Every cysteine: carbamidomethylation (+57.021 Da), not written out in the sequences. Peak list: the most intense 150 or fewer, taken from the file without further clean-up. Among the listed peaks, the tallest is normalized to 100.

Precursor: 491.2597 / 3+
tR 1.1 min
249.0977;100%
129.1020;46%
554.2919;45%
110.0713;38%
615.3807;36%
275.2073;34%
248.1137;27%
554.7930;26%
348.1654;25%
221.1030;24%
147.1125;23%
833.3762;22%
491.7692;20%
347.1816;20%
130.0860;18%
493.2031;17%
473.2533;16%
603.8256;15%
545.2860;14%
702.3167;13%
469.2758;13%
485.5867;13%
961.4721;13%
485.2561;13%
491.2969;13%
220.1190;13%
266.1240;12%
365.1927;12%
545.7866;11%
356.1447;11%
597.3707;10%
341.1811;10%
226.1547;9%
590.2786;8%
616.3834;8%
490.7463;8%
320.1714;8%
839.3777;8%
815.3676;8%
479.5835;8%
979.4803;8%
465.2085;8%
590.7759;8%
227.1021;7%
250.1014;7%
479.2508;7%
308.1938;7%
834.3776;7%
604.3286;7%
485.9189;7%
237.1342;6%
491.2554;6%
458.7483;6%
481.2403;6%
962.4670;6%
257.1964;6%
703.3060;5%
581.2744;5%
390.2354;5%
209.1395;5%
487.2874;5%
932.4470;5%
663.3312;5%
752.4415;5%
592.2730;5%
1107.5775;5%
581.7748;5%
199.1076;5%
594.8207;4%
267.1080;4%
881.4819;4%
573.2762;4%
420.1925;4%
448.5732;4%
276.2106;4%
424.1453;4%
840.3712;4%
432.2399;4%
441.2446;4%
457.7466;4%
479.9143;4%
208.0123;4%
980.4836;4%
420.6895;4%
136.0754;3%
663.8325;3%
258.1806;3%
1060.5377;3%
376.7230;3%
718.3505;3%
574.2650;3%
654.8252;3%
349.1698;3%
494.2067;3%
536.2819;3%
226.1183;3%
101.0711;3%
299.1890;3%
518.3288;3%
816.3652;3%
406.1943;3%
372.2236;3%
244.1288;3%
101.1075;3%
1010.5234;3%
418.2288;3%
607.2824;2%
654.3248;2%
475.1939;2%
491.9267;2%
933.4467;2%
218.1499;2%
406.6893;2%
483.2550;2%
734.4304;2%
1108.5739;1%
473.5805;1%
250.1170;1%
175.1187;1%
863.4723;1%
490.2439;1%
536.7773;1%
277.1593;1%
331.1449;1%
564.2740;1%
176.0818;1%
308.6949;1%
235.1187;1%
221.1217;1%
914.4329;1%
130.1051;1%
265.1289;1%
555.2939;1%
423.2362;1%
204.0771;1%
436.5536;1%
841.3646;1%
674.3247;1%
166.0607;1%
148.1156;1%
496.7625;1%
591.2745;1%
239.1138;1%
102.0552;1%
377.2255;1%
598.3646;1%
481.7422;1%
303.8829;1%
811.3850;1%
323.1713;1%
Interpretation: QHVPEEHPKDKK
Match confidence: almost certain
Modified residues: none | Mass error: -0.4 ppm | Matched intensity: 72% | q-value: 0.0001 | Observed mass: 1470.757 Da | Order not fixed by the main ion series: none
Labelled peaks: y1+ (147.1125), y2+ (275.2073), y3+ (390.2354), y4+ (518.3288), y5+ (615.3807), y5++ (308.1938), y6+ (752.4415), y6++ (376.7230), y7+ (881.4819), y7++ (441.2446), y8+ (1010.5234), y9+ (1107.5775), y9++ (554.2919), y10++ (603.8256), y11+++ (448.5732), b2+ (266.1240), b3+ (365.1927), b11++ (663.3312), y1-H2O+ (129.1020), y1-NH3+ (130.0860), y2-H2O+ (257.1964), y2-NH3+ (258.1806), y3-H2O+ (372.2236), y5-H2O+ (597.3707), y5-H2O++ (299.1890), y6-H2O+ (734.4304), y7-H2O+ (863.4723), y7-H2O++ (432.2399), y8-H2O++ (496.7625), y9-H2O++ (545.2860), y10-H2O++ (594.8207), b2-H2O+ (248.1137), b2-NH3+ (249.0977), b3-H2O+ (347.1816), b3-NH3+ (348.1654), b5-H2O+ (573.2762), b5-NH3+ (574.2650), b6-H2O+ (702.3167), b6-NH3+ (703.3060), b7-H2O+ (839.3777), b7-H2O++ (420.1925), b10-H2O++ (590.2786), b11-H2O++ (654.3248), b11-NH3++ (654.8252), a1+ (101.0711), precursor-H2O+++ (485.2561), precursor-NH3+++ (485.5867), precursor+++ (491.2554), internal PE-CO (199.1076), internal HV-CO (209.1395), internal PK (226.1547), internal PE (227.1021), internal HP (235.1187), internal HV (237.1342), internal EH-CO (239.1138), internal KD (244.1288), internal EH (267.1080), internal PKD (341.1811), internal PEE (356.1447), internal PKDK (469.2758), internal PEEH (493.2031), internal PEEHPK (718.3505), imm(K) (101.1075), imm(E) (102.0552), imm(H) (110.0713), y1-H2O+ isotope (130.1051), y1+ isotope (148.1156), b2-NH3+ isotope (250.1014), y2+ isotope (276.2106), y5++ isotope (308.6949), b3-NH3+ isotope (349.1698), y6++ isotope (377.2255), precursor-NH3+++ isotope (485.9189), internal PEEH isotope (494.2067), y9-H2O++ isotope (545.7866), y9++ isotope (554.7930), y9++ 2nd isotope (555.2939), b10-H2O++ isotope (590.7759), b10-H2O++ 2nd isotope (591.2745), y10++ isotope (604.3286), y5+ isotope (616.3834), b11++ isotope (663.8325), y9+ isotope (1108.5739)

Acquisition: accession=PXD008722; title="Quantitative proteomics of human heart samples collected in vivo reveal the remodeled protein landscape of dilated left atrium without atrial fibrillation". Species: Homo sapiens. Conditions of this sample: material: right atrium biopsy; clinical group: mitral valve regurgitation; fraction: 2. Protease used: trypsin. Which instrument and fragmentation? Q Exactive and HCD.